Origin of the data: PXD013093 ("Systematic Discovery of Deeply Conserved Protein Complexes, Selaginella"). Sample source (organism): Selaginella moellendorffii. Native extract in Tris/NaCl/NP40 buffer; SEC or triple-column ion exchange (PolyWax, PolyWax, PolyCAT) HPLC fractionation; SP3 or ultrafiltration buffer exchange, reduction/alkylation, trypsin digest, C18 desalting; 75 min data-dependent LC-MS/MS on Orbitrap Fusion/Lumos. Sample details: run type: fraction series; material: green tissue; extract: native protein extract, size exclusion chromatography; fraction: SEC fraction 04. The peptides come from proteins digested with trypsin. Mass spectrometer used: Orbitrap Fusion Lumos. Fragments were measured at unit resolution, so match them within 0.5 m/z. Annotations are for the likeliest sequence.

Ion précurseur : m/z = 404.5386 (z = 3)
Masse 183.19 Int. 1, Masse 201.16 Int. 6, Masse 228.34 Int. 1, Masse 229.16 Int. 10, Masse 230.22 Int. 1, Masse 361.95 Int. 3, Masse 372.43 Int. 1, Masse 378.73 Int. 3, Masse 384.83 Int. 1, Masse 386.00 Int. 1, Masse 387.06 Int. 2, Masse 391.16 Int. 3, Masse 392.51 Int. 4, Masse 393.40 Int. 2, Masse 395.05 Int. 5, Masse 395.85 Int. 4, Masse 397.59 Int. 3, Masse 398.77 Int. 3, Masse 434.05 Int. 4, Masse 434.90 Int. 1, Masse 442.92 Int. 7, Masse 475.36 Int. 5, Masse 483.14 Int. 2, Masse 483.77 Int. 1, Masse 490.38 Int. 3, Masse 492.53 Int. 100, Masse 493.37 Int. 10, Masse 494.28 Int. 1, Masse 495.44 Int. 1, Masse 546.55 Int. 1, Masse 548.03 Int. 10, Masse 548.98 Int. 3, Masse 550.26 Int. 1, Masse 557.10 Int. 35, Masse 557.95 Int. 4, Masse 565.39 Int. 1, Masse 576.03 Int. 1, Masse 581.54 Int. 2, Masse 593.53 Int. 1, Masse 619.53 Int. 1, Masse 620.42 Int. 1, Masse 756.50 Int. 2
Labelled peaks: y3 = 391.16, y4 = 490.38, y6 = 756.50, y6²⁺ = 378.73, y7²⁺ = 442.92, y8²⁺ = 492.53, y9²⁺ = 557.10, b2 = 229.16, b6²⁺ = 361.95, y9-H2O²⁺ = 548.03, a2 = 201.16
Sequence: VEVQHEVSER
How sure: firm
PTMs: none
Precursor mass error: -0.2 ppm
Intensity explained: 72%
Bond coverage: 6 of 9
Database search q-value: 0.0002
Measured neutral mass: 1210.594 Da